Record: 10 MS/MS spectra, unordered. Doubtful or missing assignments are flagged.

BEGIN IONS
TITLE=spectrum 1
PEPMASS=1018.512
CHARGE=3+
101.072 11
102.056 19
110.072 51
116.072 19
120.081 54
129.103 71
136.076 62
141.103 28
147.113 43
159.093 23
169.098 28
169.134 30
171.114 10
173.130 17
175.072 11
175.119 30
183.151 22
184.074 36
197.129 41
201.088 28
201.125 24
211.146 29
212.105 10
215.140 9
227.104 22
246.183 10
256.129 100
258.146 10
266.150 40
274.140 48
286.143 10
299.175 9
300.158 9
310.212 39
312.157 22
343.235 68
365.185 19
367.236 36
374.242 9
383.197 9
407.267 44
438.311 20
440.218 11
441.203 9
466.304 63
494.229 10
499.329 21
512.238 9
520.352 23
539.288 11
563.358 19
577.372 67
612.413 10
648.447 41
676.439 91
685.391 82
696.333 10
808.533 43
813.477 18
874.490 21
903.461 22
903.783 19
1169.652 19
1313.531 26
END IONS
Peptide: SSVAPPAPAFDEEEDDLLGDLAKPVDQVK selected as M+1 (90%)
PTMs: none | Formula: C134H210N32O49 | Bonds covered: 9 of 28 | Protein's organism: Neurospora crassa
Ion assignments:
147.11: y1
246.18: y2
374.24: y3
685.39: y6
813.48: y7
1169.65: y11
175.07: b2
274.14: b3
539.29: b6
129.10: y1-H2O
256.13: b3-H2O
258.15: internal SVA
266.15: internal APP
286.14: internal LGD
300.16: internal DLA
312.16: internal PVD
440.22: internal PVDQ
101.07: immonium Q
102.06: immonium E
120.08: immonium F

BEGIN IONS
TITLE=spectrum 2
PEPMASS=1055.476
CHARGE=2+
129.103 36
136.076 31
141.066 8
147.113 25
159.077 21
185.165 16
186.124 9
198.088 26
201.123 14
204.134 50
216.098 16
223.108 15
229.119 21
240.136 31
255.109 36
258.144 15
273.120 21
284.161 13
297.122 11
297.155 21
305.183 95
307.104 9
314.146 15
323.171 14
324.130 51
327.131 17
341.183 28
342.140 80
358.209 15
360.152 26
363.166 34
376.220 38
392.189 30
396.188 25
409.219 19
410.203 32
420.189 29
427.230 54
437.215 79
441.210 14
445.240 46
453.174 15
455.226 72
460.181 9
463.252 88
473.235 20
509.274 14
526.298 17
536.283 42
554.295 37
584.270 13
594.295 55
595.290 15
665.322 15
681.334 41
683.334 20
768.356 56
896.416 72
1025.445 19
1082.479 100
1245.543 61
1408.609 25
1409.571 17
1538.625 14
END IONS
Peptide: GGTGSIVEYYGEGASSMSATGK selected as M+1 (99%)
PTMs: none | Formula: C88H137N23O35S | Bonds covered: 15 of 21 | Protein's organism: Neurospora crassa
Ion assignments:
147.11: y1
204.13: y2
305.18: y3
376.22: y4
463.25: y5
594.30: y6
768.36: y8
896.42: y10
1082.48: y12
1245.54: y13
1408.61: y14
216.10: b3
273.12: b4
360.15: b5
473.24: b6
129.10: y1-H2O
186.12: y2-H2O
358.21: y4-H2O
445.24: y5-H2O
198.09: b3-H2O
255.11: b4-H2O
342.14: b5-H2O
455.23: b6-H2O
554.30: b7-H2O
683.33: b8-H2O
141.07: internal GT-H2O
159.08: internal GT
201.12: internal SI
229.12: internal VE
240.14: internal GSI-H2O
258.14: internal GSI
136.08: immonium Y

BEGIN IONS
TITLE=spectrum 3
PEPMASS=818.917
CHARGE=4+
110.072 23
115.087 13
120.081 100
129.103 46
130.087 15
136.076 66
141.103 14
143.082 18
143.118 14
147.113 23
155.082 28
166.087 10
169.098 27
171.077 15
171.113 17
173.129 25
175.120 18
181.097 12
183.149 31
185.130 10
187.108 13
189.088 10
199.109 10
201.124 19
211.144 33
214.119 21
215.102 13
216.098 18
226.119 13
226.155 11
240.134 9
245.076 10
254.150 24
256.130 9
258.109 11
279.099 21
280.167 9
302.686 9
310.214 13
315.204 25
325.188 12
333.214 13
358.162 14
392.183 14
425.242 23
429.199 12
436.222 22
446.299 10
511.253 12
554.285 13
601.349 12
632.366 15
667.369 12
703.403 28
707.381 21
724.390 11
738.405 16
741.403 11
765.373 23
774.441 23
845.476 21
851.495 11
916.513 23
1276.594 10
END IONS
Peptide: LSPLVDELALYDVVNTPGVAADLSHISS[Phospho]PAK selected as M+1 (35%); alternatively LSPLVDELALYDVVNTPGVAADLSHIS[Phospho]SPAK selected as M+1 (10%); alternatively LSPLVDELALYDVVNTPGVAADLS[Phospho]HISSPAK selected as M+1 (10%); alternatively anything else (45%)
These differ only in where the modification sits.
Ion assignments (top candidate):
147.11: y1
315.20: y3
1276.59: y12
765.37: y15++
201.12: b2
129.10: y1-H2O
130.09: y1-NH3
280.17: b3-H2O
173.13: a2
254.15: internal PGV
256.13: internal TPG
258.11: internal AAD
310.21: internal PLV
325.19: internal PGVA
358.16: internal DEL
392.18: internal LYD
425.24: internal PLVD
429.20: internal DELA
511.25: internal PGVAAD
554.29: internal PLVDE
667.37: internal PLVDEL
110.07: immonium H
136.08: immonium Y

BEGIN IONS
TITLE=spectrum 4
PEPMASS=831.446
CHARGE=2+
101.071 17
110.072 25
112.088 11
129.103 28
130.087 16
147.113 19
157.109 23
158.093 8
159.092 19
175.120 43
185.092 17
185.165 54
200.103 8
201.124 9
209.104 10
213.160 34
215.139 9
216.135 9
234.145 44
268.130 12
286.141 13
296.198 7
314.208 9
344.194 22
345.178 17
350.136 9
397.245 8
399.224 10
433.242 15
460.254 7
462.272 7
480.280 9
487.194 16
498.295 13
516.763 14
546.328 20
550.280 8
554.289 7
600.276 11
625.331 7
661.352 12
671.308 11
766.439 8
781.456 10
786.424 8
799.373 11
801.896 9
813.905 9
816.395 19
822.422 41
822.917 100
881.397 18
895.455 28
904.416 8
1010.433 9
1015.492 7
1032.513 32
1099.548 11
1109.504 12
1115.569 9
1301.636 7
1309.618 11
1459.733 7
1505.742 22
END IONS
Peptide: LVTTTIHAYDLAQSK selected as M+1 (99%)
PTMs: none | Formula: C74H121N19O24 | Bonds covered: 9 of 14 | Protein's organism: Neurospora crassa
Ion assignments:
147.11: y1
234.15: y2
433.24: y4
546.33: y5
661.35: y6
895.46: y8
1032.51: y9
516.76: y9++
213.16: b2
314.21: b3
1115.57: b10
129.10: y1-H2O
130.09: y1-NH3
216.14: y2-H2O
344.19: y3-H2O
345.18: y3-NH3
1015.49: y9-NH3
296.20: b3-H2O
397.25: b4-H2O
498.30: b5-H2O
185.17: a2
200.10: internal AQ
201.12: internal VT
209.10: internal HA
215.14: internal TI
350.14: internal AYD
487.19: internal HAYD
101.07: immonium Q
110.07: immonium H

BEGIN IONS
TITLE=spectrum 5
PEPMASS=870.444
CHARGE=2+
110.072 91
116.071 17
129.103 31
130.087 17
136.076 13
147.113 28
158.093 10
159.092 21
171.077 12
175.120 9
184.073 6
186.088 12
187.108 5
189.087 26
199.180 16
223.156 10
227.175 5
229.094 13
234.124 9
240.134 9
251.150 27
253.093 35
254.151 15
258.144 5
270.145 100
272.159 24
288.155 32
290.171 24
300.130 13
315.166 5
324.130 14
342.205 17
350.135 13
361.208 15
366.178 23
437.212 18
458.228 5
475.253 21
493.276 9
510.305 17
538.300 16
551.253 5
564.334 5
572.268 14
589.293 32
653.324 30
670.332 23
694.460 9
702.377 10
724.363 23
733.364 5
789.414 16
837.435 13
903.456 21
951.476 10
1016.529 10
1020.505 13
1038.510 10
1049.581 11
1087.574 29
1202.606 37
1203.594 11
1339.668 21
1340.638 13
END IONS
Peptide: TSVLHDALNSINNAE[Methyl]K (90%)
PTMs: methylation on E15 | Formula: C73H122N22O27 | Bonds covered: 14 of 15 | Protein's organism: Neurospora crassa
Ion assignments:
147.11: y1
290.17: y2
361.21: y3
475.25: y4
589.29: y5
702.38: y6
789.41: y7
903.46: y8
1016.53: y9
1087.57: y10
1202.61: y11
1339.67: y12
670.33: y12++
189.09: b2
288.16: b3
538.30: b5
653.32: b6
724.36: b7
837.44: b8
951.48: b9
1038.51: b10
129.10: y1-H2O
130.09: y1-NH3
272.16: y2-H2O
458.23: y4-NH3
572.27: y5-NH3
171.08: b2-H2O
270.15: b3-H2O
1020.51: b10-H2O
510.31: a5
158.09: internal NA-CO
186.09: internal NA
187.11: internal SV
223.16: internal LH-CO
229.09: internal NN
251.15: internal LH
253.09: internal HD
300.13: internal NNA
315.17: internal LNS
324.13: internal HDA
366.18: internal LHD
437.21: internal LHDA
110.07: immonium H

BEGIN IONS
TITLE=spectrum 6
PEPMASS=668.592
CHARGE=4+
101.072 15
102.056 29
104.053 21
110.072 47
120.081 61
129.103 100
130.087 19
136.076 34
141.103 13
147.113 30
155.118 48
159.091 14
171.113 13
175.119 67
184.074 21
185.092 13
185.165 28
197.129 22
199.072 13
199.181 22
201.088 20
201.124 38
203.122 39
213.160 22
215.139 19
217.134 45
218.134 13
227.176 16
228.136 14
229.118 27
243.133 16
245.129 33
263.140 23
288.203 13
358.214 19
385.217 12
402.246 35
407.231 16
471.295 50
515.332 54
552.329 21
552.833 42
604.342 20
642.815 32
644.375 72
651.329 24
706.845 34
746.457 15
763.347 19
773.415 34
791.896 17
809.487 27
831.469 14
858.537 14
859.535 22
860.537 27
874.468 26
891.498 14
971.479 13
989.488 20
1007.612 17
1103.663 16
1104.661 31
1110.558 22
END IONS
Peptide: KSFAQLEDHIDQLGVDTEEINLR selected as M+1 (99%)
PTMs: none | Formula: C115H184N32O41 | Bonds covered: 11 of 22 | Protein's organism: Neurospora crassa
Ion assignments:
175.12: y1
288.20: y2
402.25: y3
515.33: y4
644.38: y5
773.42: y6
874.47: y7
989.49: y8
642.82: b11++
706.85: b12++
791.90: b14++
385.22: y3-NH3
971.48: y8-H2O
101.07: immonium Q
102.06: immonium E
110.07: immonium H
120.08: immonium F

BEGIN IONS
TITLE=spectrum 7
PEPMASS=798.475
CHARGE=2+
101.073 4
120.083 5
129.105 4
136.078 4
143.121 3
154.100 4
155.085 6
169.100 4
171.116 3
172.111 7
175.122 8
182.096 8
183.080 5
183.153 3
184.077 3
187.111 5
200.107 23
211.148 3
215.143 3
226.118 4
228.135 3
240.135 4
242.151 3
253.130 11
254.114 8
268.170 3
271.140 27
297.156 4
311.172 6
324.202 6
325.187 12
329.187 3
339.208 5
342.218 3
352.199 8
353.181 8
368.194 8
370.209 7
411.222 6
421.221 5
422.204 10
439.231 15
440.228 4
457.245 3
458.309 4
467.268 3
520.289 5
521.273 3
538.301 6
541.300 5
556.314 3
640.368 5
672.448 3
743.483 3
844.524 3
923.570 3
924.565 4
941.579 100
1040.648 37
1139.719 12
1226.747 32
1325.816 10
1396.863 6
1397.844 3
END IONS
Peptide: QAAVSVVPTASALVIR[Methyl] (50%); alternatively anything else (50%)
Ion assignments:
672.45: y6
743.48: y7
844.52: y8
941.58: y9
1040.65: y10
1139.72: y11
1226.75: y12
1325.82: y13
1396.86: y14
271.14: b3
370.21: b4
457.25: b5
556.31: b6
923.57: y9-H2O
924.57: y9-NH3
182.10: b2-H2O
183.08: b2-NH3
253.13: b3-H2O
254.11: b3-NH3
352.20: b4-H2O
353.18: b4-NH3
439.23: b5-H2O
538.30: b6-H2O
172.11: a2
242.15: internal AAV
541.30: internal PTASAL

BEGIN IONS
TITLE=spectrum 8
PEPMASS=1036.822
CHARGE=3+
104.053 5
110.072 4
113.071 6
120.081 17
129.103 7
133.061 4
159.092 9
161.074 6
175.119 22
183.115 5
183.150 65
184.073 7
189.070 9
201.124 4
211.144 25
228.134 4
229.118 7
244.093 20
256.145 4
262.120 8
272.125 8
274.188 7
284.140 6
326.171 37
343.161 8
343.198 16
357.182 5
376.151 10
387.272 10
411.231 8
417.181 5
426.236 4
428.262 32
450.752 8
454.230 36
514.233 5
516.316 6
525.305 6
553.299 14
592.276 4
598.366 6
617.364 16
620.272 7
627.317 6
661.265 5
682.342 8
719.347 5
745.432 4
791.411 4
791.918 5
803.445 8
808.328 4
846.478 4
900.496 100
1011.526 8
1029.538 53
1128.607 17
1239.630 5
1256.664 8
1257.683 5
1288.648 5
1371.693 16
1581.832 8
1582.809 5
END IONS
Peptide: GMLDFNFEDC[Carbamidomethyl]SPIPIDQVEPWTEIVR selected as M+1 (90%); alternatively GMLDFN[Deamidated]FEDC[Carbamidomethyl]SPIPIDQVEPWTEIVR (5%)
The extra dalton could be deamidation or an isotope peak.
PTMs: carbamidomethylation on C10 | Formula: C139H207N33O44S2 | Bonds covered: 14 of 25 | Protein's organism: Neurospora crassa
Ion assignments (top candidate):
175.12: y1
274.19: y2
387.27: y3
516.32: y4
617.36: y5
803.45: y6
900.50: y7
450.75: y7++
1029.54: y8
1128.61: y9
1256.66: y10
1371.69: y11
1581.83: y13
189.07: b2
417.18: b4
1011.53: y8-H2O
1239.63: y10-NH3
284.14: b3-H2O
661.27: b6-NH3
808.33: b7-NH3
161.07: a2
183.15: internal PI-CO
201.12: internal LD-CO
211.14: internal PI
228.13: internal QV
229.12: internal LD
244.09: internal DQ
262.12: internal FN
326.17: internal PID
343.16: internal DQV
454.23: internal PIDQ
514.23: internal EPWT
553.30: internal PIDQV
627.32: internal PWTEI
682.34: internal PIDQVE
104.05: immonium M
120.08: immonium F
159.09: immonium W

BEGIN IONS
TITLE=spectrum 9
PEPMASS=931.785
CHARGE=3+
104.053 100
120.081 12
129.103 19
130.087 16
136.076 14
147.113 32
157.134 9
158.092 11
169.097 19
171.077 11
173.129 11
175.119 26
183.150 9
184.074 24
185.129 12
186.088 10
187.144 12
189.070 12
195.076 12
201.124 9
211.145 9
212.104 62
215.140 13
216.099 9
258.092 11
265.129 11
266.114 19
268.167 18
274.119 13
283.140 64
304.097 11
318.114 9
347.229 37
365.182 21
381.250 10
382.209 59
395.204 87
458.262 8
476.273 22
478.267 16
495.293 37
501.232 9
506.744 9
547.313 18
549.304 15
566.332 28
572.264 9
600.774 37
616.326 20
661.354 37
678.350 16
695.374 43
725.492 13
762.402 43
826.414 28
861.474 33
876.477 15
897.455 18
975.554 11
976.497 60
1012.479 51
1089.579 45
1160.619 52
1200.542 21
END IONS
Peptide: NPAVLAEMADMGMSTLALDVTNAESIK selected as M+1 (99%)
PTMs: none | Formula: C117H198N30O42S3 | Bonds covered: 20 of 26 | Protein's organism: Neurospora crassa
Ion assignments:
147.11: y1
347.23: y3
476.27: y4
547.31: y5
661.35: y6
762.40: y7
861.47: y8
976.50: y9
1089.58: y10
1160.62: y11
212.10: b2
283.14: b3
382.21: b4
495.29: b5
566.33: b6
695.37: b7
826.41: b8
897.46: b9
1012.48: b10
1200.54: b12
129.10: y1-H2O
130.09: y1-NH3
458.26: y4-H2O
195.08: b2-NH3
265.13: b3-H2O
266.11: b3-NH3
365.18: b4-NH3
478.27: b5-NH3
549.30: b6-NH3
678.35: b7-NH3
157.13: internal LA-CO
158.09: internal NA-CO
169.10: internal PA
173.13: internal VT-CO
185.13: internal LA
186.09: internal NA
187.14: internal TL-CO
189.07: internal MG
201.12: internal VT
215.14: internal TL
216.10: internal TN
268.17: internal PAV
304.10: internal DMG
318.11: internal MAD
381.25: internal PAVL
104.05: immonium M

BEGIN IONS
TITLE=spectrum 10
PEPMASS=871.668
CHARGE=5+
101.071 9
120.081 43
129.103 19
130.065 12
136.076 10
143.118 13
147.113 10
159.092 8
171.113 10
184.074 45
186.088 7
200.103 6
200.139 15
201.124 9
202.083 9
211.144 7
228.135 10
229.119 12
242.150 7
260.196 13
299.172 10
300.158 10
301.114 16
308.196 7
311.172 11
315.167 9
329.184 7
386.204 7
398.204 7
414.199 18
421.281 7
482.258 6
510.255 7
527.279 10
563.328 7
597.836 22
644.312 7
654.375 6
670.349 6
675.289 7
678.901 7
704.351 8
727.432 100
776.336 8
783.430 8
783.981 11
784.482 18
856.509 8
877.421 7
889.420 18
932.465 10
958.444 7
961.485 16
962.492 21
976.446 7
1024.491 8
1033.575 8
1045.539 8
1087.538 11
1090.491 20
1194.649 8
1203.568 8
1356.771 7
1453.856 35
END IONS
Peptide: KEAC[Carbamidomethyl]WTISNITAGNSAQIQSVIDANIIPPLIHLLSHADLK selected as M+2 (60%); alternatively KEAC[Carbamidomethyl]WTISNITAGN[Deamidated]SAQIQSVIDANIIPPLIHLLSHADLK selected as M+1 (10%); alternatively KEAC[Carbamidomethyl]WTISNITAGNSAQIQSVIDAN[Deamidated]IIPPLIHLLSHADLK selected as M+1 (10%); alternatively anything else (20%)
The extra dalton could be deamidation or an isotope peak.
Protein's organism: Neurospora crassa
Ion assignments (top candidate):
147.11: y1
260.20: y2
670.35: y6
783.43: y7
1033.58: y9
678.90: y12++
1453.86: y13
727.43: y13++
783.98: y14++
329.18: b3
675.29: b5
776.34: b6
889.42: b7
976.45: b8
1090.49: b9
1203.57: b10
129.10: y1-H2O
311.17: b3-H2O
958.44: b8-H2O
644.31: b11-NH3++
299.17: internal ANI
301.11: internal DAN
308.20: internal IPP
315.17: internal ISN
414.20: internal IDAN
421.28: internal IIPP
101.07: immonium Q
159.09: immonium W
784.48: y14++ isotope

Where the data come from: The analysed material came from Neurospora crassa. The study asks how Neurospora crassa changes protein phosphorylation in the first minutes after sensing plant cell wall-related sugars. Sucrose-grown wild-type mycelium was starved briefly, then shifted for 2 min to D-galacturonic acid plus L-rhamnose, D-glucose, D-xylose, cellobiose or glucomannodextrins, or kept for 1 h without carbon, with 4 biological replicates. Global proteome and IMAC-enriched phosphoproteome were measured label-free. Proteolytic enzyme: trypsin. Acquisition instrument: Q Exactive.